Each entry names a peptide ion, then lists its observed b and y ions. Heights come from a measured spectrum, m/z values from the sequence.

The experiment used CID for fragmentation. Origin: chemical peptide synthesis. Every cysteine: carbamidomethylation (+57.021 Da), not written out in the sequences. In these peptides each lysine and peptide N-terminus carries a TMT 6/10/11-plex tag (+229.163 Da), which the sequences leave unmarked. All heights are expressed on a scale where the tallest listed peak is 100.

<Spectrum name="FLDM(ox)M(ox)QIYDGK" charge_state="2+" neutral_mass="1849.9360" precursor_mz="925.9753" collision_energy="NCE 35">
<mzs>376.276 377.239 433.297 490.323 548.324 605.350 711.387 752.385 824.472 899.420 952.530 1027.479 1099.566 1140.563 1246.601 1303.626 1361.628 1418.653 1474.712 1475.675</mzs>
<intensities>4 11 100 12 8 77 18 4 8 5 5 3 3 7 23 3 5 41 3 3</intensities>
<annotation>"y1" "b1" "y2" "b2" "y3" "b3" "y4" "b4" "y5" "b5" "y6" "b6" "y7" "b7" "y8" "b8" "y9" "b9" "y10" "b10"</annotation>
</Spectrum>

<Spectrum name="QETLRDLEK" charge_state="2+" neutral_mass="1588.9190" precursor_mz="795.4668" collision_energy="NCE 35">
<mzs>358.229 376.276 429.256 486.769 487.271 501.811 505.318 543.311 552.335 588.319 607.833 616.856 618.402 701.403 733.429 857.504 889.530 972.531 1002.615 1085.615 1103.662 1214.658 1232.705</mzs>
<intensities>9 48 18 7 16 2 14 4 20 7 23 30 100 14 30 18 5 91 9 18 14 48 20</intensities>
<annotation>"b1" "y1" "b5++" "b6++" "b2" "y6++" "y2" "b7++" "y7++" "b3" "b8++" "y8++" "y3" "b4" "y4" "b5" "y5" "b6" "y6" "b7" "y7" "b8" "y8"</annotation>
</Spectrum>

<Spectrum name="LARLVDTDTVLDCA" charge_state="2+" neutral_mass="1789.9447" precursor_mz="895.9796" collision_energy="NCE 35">
<mzs>343.254 365.113 414.291 478.197 499.813 557.327 570.393 577.265 607.851 657.385 678.313 683.477 713.927 724.856 771.440 782.545 793.340 851.456 897.572 998.620 1113.646 1214.694 1313.763 1377.668 1426.847 1448.705 1541.874</mzs>
<intensities>3 3 2 5 1 27 3 3 8 20 4 3 23 2 100 10 5 25 6 2 14 5 15 1 12 4 9</intensities>
<annotation>"b1" "y3" "b2" "y4" "b7++" "b8++" "b3" "y5" "b9++" "b10++" "y6" "b4" "b11++" "y13++" "b12++" "b5" "y7" "b13++" "b6" "b7" "b8" "b9" "b10" "y12" "b11" "y13" "b12"</annotation>
</Spectrum>

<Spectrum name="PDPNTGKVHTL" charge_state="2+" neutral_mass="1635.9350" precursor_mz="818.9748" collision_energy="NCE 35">
<mzs>370.208 442.250 584.840 598.353 634.374 653.346 702.904 753.427 754.393 811.415 826.535 883.556 984.604 1168.673 1195.700 1267.741 1310.727</mzs>
<intensities>5 99 5 5 8 3 35 24 8 2 5 3 3 3 100 5 1</intensities>
<annotation>"y3" "b2" "b7++" "y9++" "b8++" "b4" "b9++" "b10++" "b5" "b6" "y5" "y6" "y7" "b7" "y9" "b8" "y10"</annotation>
</Spectrum>